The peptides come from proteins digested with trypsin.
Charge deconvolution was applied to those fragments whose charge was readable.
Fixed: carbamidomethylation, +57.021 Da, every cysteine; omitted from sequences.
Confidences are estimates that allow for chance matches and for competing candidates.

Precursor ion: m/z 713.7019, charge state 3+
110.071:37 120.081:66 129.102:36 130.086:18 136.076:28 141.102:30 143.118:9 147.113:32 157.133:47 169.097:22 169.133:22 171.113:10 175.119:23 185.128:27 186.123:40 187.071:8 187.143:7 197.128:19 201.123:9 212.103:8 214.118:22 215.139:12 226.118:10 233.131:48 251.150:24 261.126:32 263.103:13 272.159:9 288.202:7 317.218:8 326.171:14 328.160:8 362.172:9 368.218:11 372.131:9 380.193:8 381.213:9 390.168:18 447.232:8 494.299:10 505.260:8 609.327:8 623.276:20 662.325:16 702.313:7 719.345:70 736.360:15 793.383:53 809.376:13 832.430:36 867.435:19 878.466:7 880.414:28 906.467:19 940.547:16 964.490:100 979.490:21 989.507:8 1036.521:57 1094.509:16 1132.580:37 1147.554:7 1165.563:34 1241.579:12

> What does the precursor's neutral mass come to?
2138.084 Da, calculated as (m/z − 1.00728) × 3.

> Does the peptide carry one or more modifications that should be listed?
No modifications to list.

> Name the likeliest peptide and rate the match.
LHEGDALGLTPAPNCYLGIK
Probability correct: 99%
Runners-up: none found

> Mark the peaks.
y1 147.113
y3 317.218
y7 867.435
y8 964.490
y10 1132.580
b2 251.150
b3 380.193
b6 623.276
b7 736.360
b8 793.383
b9 906.467
y1-18 129.102
y1-17 130.086
b10-18 989.507
a9 878.466
internal-GLT 272.159
internal-PNC 372.131
imm. H 110.071
imm. Y 136.076